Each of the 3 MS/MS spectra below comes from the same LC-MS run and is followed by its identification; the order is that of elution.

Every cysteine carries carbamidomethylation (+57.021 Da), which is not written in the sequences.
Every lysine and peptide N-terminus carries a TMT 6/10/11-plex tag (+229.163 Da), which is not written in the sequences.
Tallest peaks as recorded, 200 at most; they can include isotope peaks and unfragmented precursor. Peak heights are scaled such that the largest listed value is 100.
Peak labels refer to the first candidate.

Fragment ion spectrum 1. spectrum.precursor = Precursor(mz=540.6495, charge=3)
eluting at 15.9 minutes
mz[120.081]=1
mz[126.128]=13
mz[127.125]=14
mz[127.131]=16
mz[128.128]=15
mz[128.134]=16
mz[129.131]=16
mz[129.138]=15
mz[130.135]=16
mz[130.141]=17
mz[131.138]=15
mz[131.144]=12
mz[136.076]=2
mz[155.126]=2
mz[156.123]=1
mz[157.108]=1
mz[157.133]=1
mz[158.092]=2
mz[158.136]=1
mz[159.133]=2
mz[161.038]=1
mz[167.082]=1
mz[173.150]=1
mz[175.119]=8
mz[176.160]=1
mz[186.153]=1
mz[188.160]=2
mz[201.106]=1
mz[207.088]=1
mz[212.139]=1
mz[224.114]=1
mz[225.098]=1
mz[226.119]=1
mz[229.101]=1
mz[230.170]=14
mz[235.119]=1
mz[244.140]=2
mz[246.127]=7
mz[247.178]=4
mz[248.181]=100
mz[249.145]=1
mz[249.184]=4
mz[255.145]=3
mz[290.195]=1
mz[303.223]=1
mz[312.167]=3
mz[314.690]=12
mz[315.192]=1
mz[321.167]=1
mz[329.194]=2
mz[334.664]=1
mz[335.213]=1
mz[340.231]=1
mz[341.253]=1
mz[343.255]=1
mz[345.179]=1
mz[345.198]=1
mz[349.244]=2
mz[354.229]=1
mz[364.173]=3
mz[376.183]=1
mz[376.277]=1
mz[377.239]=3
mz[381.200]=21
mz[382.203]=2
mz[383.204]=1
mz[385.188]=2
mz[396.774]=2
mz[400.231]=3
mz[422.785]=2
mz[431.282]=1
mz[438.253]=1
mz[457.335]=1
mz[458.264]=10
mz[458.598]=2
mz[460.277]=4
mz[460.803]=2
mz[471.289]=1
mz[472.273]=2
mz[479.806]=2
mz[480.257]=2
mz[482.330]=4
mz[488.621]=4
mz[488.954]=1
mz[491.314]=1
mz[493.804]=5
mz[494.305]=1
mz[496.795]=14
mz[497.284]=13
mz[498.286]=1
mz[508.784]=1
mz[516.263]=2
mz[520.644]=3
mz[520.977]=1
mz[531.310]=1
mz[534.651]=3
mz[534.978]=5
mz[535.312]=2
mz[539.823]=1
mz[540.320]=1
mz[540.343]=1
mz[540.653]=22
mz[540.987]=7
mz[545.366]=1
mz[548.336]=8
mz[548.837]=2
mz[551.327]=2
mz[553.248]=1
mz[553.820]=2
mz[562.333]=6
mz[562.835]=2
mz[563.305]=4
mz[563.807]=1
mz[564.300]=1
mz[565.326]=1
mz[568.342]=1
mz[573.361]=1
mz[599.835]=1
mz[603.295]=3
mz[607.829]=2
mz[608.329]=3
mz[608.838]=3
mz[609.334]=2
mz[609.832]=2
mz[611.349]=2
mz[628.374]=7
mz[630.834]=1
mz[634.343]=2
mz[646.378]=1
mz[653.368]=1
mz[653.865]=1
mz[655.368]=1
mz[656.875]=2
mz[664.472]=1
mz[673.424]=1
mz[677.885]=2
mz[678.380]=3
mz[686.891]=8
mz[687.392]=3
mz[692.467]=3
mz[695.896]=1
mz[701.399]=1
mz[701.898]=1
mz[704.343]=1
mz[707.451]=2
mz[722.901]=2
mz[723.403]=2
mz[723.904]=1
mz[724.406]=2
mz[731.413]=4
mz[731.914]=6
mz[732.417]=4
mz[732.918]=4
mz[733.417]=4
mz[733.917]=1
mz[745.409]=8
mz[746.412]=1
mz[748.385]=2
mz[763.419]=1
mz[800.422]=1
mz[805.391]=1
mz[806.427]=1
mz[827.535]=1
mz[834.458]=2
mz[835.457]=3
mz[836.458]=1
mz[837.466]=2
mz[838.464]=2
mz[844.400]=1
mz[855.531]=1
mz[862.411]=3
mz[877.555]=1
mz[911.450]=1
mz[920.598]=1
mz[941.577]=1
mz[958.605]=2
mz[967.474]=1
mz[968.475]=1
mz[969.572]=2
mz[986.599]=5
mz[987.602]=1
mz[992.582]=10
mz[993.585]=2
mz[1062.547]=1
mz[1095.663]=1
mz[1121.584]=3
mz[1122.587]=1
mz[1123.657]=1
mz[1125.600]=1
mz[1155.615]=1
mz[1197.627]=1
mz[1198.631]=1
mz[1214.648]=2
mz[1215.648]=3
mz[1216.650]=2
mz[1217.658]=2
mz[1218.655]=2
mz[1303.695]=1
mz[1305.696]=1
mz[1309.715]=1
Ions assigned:
  175.119 y1 +R
  329.194 y3 +GP
  400.231 y4 +A
  497.284 y5 +P
  249.145 y5++
  634.343 y6 +H
  748.385 y7 +N
  911.450 y8 +Y
  1121.584 y10 +PL
  343.255 b1 +L
  986.599 b6
  493.804 b6++
  1123.657 b7 +H
  562.333 b7++
  646.378 b9++ +PA
  157.108 y1-H2O
  158.092 y1-NH3
  255.145 y2-NH3
  312.167 y3-NH3
  480.257 y5-NH3
  630.834 y11-NH3++
  482.330 b2-NH3
  290.195 b3-NH3++
  692.467 b4-NH3
  855.531 b5-NH3
  969.572 b6-NH3
  553.820 b7-NH3++
  958.605 a6
  1095.663 a7
  534.651 p-H2O+++
  534.978 p-NH3+++
  540.653 p+++
  136.076 imm. Y
  230.170 whole tag
  126.128 reporter
  127.125 reporter
  127.131 reporter
  128.128 reporter
  128.134 reporter
  129.131 reporter
  129.138 reporter
  130.135 reporter
  130.141 reporter
  131.138 reporter
  131.144 reporter
  494.305 b6++ iso1
  498.286 y5 iso1
  535.312 p-NH3+++ iso1
  540.987 p+++ iso1
  562.835 b7++ iso1
  987.602 b6 iso1
  1122.587 y10 iso1
Match: LRPLYNHPAGPR, 0.99
PTMs: only the fixed ones
Bonds covered: 9 of 11
Measured neutral mass: 1618.927 Da

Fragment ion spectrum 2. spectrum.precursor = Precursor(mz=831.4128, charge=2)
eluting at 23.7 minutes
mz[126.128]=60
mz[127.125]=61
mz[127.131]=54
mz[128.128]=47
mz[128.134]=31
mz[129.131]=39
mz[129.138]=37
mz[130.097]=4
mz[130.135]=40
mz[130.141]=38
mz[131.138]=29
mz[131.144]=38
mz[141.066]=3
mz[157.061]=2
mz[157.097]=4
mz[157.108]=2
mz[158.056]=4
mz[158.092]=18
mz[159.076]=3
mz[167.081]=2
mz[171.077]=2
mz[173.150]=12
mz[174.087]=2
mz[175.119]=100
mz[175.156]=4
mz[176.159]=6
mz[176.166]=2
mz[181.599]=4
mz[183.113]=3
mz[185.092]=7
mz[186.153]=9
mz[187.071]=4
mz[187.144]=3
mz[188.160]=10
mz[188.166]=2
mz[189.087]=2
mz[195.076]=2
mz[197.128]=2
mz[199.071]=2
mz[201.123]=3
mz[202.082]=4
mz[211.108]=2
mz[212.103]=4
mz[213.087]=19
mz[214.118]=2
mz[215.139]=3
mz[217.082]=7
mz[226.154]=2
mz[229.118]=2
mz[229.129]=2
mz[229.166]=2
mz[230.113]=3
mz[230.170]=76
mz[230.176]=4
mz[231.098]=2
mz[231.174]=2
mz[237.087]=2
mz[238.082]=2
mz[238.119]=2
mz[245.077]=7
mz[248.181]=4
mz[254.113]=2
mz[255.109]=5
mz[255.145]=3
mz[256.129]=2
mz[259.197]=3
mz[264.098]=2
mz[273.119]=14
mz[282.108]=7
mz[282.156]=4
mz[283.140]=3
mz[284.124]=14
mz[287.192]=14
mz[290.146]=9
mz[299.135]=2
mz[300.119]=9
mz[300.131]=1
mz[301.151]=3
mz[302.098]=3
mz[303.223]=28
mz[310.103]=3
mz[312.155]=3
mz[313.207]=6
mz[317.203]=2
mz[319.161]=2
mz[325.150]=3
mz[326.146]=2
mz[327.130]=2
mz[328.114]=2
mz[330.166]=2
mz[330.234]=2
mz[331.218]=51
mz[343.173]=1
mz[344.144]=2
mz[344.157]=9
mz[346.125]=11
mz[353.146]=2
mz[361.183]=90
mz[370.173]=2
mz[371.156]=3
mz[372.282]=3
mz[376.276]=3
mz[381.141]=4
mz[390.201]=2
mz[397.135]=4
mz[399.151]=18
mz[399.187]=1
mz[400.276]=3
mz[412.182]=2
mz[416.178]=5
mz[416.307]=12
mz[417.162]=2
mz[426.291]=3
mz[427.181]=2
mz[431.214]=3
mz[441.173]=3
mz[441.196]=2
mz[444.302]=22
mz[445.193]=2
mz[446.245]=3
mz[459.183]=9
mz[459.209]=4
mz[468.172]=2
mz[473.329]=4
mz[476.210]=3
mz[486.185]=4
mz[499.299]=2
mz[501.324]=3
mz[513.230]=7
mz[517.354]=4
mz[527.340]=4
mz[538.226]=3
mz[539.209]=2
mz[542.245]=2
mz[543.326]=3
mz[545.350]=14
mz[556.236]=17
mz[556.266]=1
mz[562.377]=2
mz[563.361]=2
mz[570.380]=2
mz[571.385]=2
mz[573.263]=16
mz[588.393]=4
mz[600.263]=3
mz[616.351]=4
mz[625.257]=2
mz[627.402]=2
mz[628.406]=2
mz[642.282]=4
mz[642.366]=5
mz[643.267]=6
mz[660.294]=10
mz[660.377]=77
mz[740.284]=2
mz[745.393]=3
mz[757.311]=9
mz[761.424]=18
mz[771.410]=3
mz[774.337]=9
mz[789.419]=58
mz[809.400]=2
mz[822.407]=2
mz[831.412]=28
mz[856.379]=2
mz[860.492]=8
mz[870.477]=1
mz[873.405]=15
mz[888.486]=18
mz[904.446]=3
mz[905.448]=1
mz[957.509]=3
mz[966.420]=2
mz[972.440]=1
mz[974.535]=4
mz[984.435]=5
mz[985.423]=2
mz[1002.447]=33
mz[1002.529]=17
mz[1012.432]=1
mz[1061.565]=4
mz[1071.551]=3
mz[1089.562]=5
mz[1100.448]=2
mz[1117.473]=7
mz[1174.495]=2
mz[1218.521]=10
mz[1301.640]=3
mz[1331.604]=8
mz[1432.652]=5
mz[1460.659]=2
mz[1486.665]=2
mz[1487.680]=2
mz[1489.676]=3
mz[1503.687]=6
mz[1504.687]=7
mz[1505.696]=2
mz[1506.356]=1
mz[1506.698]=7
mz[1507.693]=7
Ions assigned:
  175.119 y1 +R
  290.146 y2 +D
  361.183 y3 +A
  476.210 y4 +D
  573.263 y5 +P
  660.294 y6 +S
  774.337 y7 +N
  873.405 y8 +V
  1002.447 y9 +E
  1117.473 y10 +D
  1218.521 y11 +T
  1331.604 y12 +L
  331.218 b1 +T
  444.302 b2 +L
  545.350 b3 +T
  660.377 b4 +D
  789.419 b5 +E
  888.486 b6 +V
  1002.529 b7 +N
  1089.562 b8 +S
  1301.640 b10 +PD
  157.108 y1-H2O
  158.092 y1-NH3
  273.119 y2-NH3
  343.173 y3-H2O
  344.157 y3-NH3
  459.183 y4-NH3
  556.236 y5-NH3
  642.282 y6-H2O
  643.267 y6-NH3
  757.311 y7-NH3
  856.379 y8-NH3
  984.435 y9-H2O
  985.423 y9-NH3
  1100.448 y10-NH3
  426.291 b2-H2O
  527.340 b3-H2O
  642.366 b4-H2O
  771.410 b5-H2O
  870.477 b6-H2O
  1071.551 b8-H2O
  303.223 a1
  416.307 a2
  517.354 a3
  761.424 a5
  860.492 a6
  974.535 a7
  1061.565 a8
  822.407 p-H2O++
  831.412 p++
  157.097 SP-CO internal
  159.076 DA-CO internal
  167.081 SP-H2O internal
  174.087 NS-CO internal
  185.092 SP internal
  187.071 DA internal
  187.144 LT-CO internal
  189.087 TD-CO internal
  197.128 LT-H2O internal
  199.071 TD-H2O internal
  201.123 EV-CO internal
  202.082 NS internal
  211.108 EV-H2O internal
  213.087 PD internal
  214.118 VN internal
  215.139 LT internal
  217.082 TD internal
  229.118 EV internal
  245.077 DE internal
  282.108 SPD-H2O internal
  283.140 VNS-H2O internal
  284.124 PDA internal
  299.135 NSP internal
  300.119 SPD internal
  301.151 VNS internal
  302.098 DAD internal
  312.155 LTD-H2O internal
  328.114 TDE-H2O internal
  330.166 LTD internal
  344.144 DEV internal
  346.125 TDE internal
  371.156 SPDA internal
  399.151 PDAD internal
  445.193 TDEV internal
  459.209 LTDE internal
  230.170 whole tag
  126.128 reporter
  127.125 reporter
  127.131 reporter
  128.128 reporter
  128.134 reporter
  129.131 reporter
  129.138 reporter
  130.135 reporter
  130.141 reporter
  131.138 reporter
  131.144 reporter
  231.174 whole tag iso1
Match: TLTDEVNSPDADR, 0.99
PTMs: only the fixed ones
Bonds covered: 12 of 12
Measured neutral mass: 1660.811 Da

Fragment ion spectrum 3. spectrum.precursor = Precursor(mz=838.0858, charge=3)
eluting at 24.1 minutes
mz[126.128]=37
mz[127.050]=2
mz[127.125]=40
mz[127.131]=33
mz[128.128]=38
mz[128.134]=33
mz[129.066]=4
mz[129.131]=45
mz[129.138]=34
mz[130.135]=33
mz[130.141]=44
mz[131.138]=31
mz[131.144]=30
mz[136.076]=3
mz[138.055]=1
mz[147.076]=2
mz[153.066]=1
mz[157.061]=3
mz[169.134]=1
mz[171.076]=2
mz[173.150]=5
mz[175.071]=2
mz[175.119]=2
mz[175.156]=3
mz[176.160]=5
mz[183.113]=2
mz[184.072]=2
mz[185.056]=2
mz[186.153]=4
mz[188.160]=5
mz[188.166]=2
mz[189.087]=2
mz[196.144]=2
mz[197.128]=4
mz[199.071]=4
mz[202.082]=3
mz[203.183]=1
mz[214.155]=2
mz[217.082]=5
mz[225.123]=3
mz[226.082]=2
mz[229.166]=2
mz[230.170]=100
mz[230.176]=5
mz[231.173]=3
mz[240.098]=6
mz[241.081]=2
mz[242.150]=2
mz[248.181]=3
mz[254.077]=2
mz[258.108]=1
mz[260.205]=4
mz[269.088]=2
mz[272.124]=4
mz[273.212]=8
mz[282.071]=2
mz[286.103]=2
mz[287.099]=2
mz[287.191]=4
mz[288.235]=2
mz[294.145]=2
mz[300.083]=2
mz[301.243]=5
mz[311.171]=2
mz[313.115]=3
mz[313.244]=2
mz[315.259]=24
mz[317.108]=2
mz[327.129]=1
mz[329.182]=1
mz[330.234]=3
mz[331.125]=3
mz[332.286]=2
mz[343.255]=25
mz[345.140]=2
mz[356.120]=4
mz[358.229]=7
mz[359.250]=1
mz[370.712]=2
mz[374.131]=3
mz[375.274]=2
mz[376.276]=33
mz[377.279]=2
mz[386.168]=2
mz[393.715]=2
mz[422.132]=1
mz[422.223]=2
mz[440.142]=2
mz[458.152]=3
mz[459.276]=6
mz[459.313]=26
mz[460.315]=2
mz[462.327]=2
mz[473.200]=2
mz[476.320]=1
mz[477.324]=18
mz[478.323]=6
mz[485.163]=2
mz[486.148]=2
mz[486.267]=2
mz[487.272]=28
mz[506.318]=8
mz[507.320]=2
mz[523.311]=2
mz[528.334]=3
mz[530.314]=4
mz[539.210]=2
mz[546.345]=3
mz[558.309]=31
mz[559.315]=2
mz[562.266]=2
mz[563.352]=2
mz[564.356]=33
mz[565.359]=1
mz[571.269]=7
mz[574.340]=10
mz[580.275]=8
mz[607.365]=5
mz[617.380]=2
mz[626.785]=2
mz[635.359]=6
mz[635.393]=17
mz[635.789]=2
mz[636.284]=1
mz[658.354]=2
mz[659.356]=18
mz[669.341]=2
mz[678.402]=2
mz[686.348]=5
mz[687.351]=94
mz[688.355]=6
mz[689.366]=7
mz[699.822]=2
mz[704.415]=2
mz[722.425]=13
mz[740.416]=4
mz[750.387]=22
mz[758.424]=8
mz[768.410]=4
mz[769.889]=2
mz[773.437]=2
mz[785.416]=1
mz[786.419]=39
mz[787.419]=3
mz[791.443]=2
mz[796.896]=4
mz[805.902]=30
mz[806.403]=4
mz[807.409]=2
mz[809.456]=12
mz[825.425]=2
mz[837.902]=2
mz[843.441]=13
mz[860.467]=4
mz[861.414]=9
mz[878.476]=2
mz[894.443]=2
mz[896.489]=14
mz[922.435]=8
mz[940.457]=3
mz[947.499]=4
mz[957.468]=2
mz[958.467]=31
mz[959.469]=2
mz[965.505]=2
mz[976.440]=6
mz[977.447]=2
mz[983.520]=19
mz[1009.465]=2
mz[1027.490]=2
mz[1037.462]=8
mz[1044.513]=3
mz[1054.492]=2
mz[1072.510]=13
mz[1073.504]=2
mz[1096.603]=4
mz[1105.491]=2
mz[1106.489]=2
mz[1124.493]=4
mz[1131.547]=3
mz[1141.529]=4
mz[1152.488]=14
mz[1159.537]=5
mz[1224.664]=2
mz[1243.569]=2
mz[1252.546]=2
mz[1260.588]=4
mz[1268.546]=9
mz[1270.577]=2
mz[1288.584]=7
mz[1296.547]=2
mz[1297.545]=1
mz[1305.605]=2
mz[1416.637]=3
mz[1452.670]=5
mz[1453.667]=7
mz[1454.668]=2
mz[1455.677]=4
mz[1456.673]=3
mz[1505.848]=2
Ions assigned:
  376.276 y1 +K
  477.324 y2 +T
  564.356 y3 +S
  635.393 y4 +A
  722.425 y5 +S
  809.456 y6 +S
  896.489 y7 +S
  983.520 y8 +S
  1096.603 y9 +L
  1224.664 y10 +Q
  287.191 b1 +G
  358.229 b2 +A
  487.272 b3 +E
  558.309 b4 +A
  687.351 b5 +E
  786.419 b6 +V
  843.441 b7 +G
  958.467 b8 +D
  1072.510 b9 +N
  1159.537 b10 +S
  1288.584 b11 +E
  1416.637 b12 +Q
  359.250 y1-NH3
  459.313 y2-H2O
  546.345 y3-H2O
  617.380 y4-H2O
  704.415 y5-H2O
  791.443 y6-H2O
  878.476 y7-H2O
  965.505 y8-H2O
  669.341 b5-H2O
  768.410 b6-H2O
  825.425 b7-H2O
  940.457 b8-H2O
  1054.492 b9-H2O
  1141.529 b10-H2O
  1270.577 b11-H2O
  330.234 a2
  459.276 a3
  530.314 a4
  659.356 a5
  758.424 a6
  1044.513 a9
  1131.547 a10
  1260.588 a11
  147.076 SS-CO internal
  157.061 SS-H2O internal
  171.076 ST-H2O internal
  175.071 SS internal
  184.072 NS-H2O internal
  189.087 ST internal
  199.071 SE-H2O internal
  202.082 NS internal
  214.155 QL-CO internal
  217.082 SE internal
  240.098 EQ-H2O internal
  242.150 QL internal
  258.108 EQ internal
  272.124 AEA internal
  287.099 GDN internal
  311.171 QLS-H2O internal
  313.115 NSE-H2O internal
  317.108 DNS internal
  327.129 SEQ-H2O internal
  329.182 QLS internal
  331.125 NSE internal
  345.140 SEQ internal
  374.131 GDNS internal
  386.168 VGDN internal
  230.170 whole tag
  126.128 reporter
  127.125 reporter
  127.131 reporter
  128.128 reporter
  128.134 reporter
  129.131 reporter
  129.138 reporter
  130.135 reporter
  130.141 reporter
  131.138 reporter
  131.144 reporter
  231.173 whole tag iso1
  377.279 y1 iso1
  460.315 y2-H2O iso1
  478.323 y2 iso1
  559.315 b4 iso1
  565.359 y3 iso1
  688.355 b5 iso1
  787.419 b6 iso1
  959.469 b8 iso1
  1073.504 b9 iso1
Match: GAEAEVGDNSEQLSSSSASTK, 0.99
PTMs: only the fixed ones
Bonds covered: 20 of 20
Organism: Rattus norvegicus
Measured neutral mass: 2511.236 Da
Another precursor seems to contribute: IYEDGDDDM(ox)K [z=2] - b2 506.318, y2 523.311, b3 635.359, b4 750.387, b5 807.409, b6 922.435, b7 1037.462, b8 1152.488

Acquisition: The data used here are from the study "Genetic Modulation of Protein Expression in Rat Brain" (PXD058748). The specimen is from Rattus norvegicus. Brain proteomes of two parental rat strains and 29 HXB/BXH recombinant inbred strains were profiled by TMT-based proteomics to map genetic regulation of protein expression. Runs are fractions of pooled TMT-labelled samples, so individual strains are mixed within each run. Experimental condition: material: whole brain. The enzyme used for digestion was trypsin. For these measurements the instrument was Orbitrap Fusion and fragmentation was done by HCD.